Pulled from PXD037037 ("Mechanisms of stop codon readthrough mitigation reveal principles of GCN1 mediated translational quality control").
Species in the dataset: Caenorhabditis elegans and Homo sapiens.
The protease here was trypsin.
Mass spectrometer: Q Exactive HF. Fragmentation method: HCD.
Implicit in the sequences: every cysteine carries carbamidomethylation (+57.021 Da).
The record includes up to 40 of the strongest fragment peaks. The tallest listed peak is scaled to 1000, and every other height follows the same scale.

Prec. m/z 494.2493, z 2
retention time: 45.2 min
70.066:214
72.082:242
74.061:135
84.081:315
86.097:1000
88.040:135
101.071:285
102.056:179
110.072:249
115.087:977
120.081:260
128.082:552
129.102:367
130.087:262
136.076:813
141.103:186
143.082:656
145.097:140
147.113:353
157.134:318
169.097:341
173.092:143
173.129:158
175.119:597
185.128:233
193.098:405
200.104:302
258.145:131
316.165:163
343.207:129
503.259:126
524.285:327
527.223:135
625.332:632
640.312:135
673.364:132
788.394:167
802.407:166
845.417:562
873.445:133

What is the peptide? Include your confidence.
AAGYTTTFR (confident)

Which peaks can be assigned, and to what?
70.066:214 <n/a>
72.082:242 <n/a>
74.061:135 <immonium T>
84.081:315 <n/a>
86.097:1000 <n/a>
88.040:135 <n/a>
101.071:285 <n/a>
102.056:179 <n/a>
110.072:249 <n/a>
115.087:977 <a2>
120.081:260 <immonium F>
128.082:552 <n/a>
129.102:367 <n/a>
130.087:262 <n/a>
136.076:813 <immonium Y>
141.103:186 <n/a>
143.082:656 <b2>
145.097:140 <n/a>
147.113:353 <n/a>
157.134:318 <n/a>
169.097:341 <n/a>
173.092:143 <n/a>
173.129:158 <n/a>
175.119:597 <y1>
185.128:233 <n/a>
193.098:405 <n/a>
200.104:302 <b3>
258.145:131 <n/a>
316.165:163 <n/a>
343.207:129 <n/a>
503.259:126 <n/a>
524.285:327 <y4>
527.223:135 <n/a>
625.332:632 <y5>
640.312:135 <n/a>
673.364:132 <n/a>
788.394:167 <y6>
802.407:166 <n/a>
845.417:562 <y7>
873.445:133 <n/a>

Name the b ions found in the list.
b2 and b3.

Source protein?
Fibronectin type-III domain-containing protein (cle-1, G5EGA4, Caenorhabditis elegans), residues 1019 to 1027 (not unique: other genes encoding it, 1).

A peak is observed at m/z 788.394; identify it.
Peak at m/z 788.394, assigned y6: the last 6 residues (YTTTFR), charge 1+.

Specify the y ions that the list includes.
y1, y4, y5, y6 and y7.